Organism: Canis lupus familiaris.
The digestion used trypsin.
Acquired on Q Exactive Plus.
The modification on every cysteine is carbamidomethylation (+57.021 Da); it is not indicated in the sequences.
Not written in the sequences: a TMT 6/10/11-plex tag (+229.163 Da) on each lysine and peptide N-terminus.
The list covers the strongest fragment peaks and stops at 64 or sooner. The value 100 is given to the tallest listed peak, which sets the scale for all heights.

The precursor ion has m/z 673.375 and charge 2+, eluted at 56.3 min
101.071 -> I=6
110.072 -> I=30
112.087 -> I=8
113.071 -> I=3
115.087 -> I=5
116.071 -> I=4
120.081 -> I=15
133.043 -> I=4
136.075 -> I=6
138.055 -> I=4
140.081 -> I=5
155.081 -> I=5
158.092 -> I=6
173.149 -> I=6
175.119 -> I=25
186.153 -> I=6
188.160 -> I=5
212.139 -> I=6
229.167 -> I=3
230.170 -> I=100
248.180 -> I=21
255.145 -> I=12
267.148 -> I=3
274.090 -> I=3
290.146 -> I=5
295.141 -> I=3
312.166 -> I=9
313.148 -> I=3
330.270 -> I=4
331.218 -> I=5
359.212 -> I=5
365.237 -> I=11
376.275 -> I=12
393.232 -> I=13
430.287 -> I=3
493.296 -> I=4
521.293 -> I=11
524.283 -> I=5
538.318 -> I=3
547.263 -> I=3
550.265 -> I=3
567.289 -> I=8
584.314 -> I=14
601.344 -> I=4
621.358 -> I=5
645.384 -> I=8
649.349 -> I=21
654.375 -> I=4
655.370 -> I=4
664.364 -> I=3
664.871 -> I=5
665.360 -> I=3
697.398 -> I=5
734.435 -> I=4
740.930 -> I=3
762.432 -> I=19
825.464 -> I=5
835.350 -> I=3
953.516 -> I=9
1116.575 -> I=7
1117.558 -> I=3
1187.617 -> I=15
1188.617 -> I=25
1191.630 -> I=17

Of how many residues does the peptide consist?
A total of 10 residues.

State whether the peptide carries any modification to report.
Nope.

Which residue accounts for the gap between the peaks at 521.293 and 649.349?
A gap of 128.056 fits glutamine (Q), residue mass 128.059.

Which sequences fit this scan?
  YQQLPGTGPR, 99%

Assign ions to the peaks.
Imm-Q = 101.071; Imm-R-NH3 = 112.087; Imm-Y = 136.075; y(1)-NH3+ = 158.092; y(1)+ = 175.119; tag ion = 230.170; y(2)-NH3+ = 255.145; y(3)-NH3+ = 312.166; int. PGTG = 313.148; a(1)+ = 365.237; b(1)+ = 393.232; a(2)+ = 493.296; b(2)+ = 521.293; y(6)-NH3+ = 567.289; y(6)+ = 584.314; a(3)+ = 621.358; b(3)+ = 649.349; prec-H2O++ = 664.364; prec-H2O++ isotope = 664.871; y(7)+ = 697.398; a(4)+ = 734.435; b(4)+ = 762.432; y(8)+ = 825.464; y(9)+ = 953.516

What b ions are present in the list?
b1, b2, b3 and b4.

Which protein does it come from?
Ig-like domain-containing protein (A0A8C0TTF0), residues 56 to 65; the same sequence is also encoded elsewhere (other genes: 31).

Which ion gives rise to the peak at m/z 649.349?
The peak at m/z 649.349 belongs to b(3)+, i.e. the first 3 residues (YQQ), charge 1+.